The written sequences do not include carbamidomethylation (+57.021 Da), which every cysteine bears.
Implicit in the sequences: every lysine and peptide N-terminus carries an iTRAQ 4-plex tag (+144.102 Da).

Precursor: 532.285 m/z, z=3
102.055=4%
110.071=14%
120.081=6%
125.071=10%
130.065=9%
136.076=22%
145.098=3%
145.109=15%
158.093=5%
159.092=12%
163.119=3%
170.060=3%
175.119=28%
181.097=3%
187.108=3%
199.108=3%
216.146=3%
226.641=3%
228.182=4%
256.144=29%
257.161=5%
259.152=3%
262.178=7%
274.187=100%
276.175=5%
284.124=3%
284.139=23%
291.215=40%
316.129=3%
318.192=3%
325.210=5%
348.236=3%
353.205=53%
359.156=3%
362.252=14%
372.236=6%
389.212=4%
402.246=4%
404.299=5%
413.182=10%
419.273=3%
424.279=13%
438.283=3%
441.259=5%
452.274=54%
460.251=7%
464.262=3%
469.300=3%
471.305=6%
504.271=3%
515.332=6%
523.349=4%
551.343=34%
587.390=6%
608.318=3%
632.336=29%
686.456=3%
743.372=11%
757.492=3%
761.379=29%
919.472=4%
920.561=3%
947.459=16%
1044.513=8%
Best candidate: AHVVPWETAADVR 99%
Theoretical neutral mass: 1593.8385 Da
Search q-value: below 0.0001
Source protein: Phosphoethanolamine/phosphocholine phosphatase (Phospho1, Q8R2H9)
Fragment ions:
102.055=4% <immonium E>
110.071=14% <immonium H>
120.081=6% <unknown>
125.071=10% <unknown>
130.065=9% <unknown>
136.076=22% <unknown>
145.098=3% <unknown>
145.109=15% <cleaved tag>
158.093=5% <y1-NH3>
159.092=12% <immonium W>
163.119=3% <unknown>
170.060=3% <unknown>
175.119=28% <y1>
181.097=3% <unknown>
187.108=3% <unknown>
199.108=3% <unknown>
216.146=3% <b1>
226.641=3% <b3^2>
228.182=4% <unknown>
256.144=29% <internal-PW-CO>
257.161=5% <y2-NH3>
259.152=3% <unknown>
262.178=7% <unknown>
274.187=100% <y2>
276.175=5% <b4^2>
284.124=3% <unknown>
284.139=23% <internal-PW>
291.215=40% <unknown>
316.129=3% <internal-WE>
318.192=3% <unknown>
325.210=5% <a2>
348.236=3% <unknown>
353.205=53% <b2>
359.156=3% <internal-TAAD>
362.252=14% <unknown>
372.236=6% <unknown>
389.212=4% <y3>
402.246=4% <unknown>
404.299=5% <unknown>
413.182=10% <internal-PWE>
419.273=3% <unknown>
424.279=13% <a3>
438.283=3% <unknown>
441.259=5% <unknown>
452.274=54% <b3>
460.251=7% <y4>
464.262=3% <unknown>
469.300=3% <unknown>
471.305=6% <unknown>
504.271=3% <unknown>
515.332=6% <unknown>
523.349=4% <a4>
551.343=34% <b4>
587.390=6% <unknown>
608.318=3% <unknown>
632.336=29% <y6>
686.456=3% <unknown>
743.372=11% <y7-H2O>
757.492=3% <unknown>
761.379=29% <y7>
919.472=4% <unknown>
920.561=3% <unknown>
947.459=16% <y8>
1044.513=8% <y9>

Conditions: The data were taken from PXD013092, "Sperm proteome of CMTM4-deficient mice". The sample originates from Mus musculus. Proteolysis was carried out with trypsin. Source instrument: Q Exactive.